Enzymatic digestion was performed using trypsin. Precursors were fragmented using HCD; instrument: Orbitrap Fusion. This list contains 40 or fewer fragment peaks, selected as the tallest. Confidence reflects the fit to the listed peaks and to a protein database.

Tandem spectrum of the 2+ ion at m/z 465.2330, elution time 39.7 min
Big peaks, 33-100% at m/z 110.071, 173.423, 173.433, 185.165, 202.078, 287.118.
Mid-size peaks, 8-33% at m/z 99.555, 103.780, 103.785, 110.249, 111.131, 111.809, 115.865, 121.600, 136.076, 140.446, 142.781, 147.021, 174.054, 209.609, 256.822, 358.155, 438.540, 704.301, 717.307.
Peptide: VIDLMAHM (65%)
Observed mass: 928.451 Da
Fragment matches: 110.071 H immonium, 185.165 a2, 287.118 y2, 358.155 y3, 717.307 y6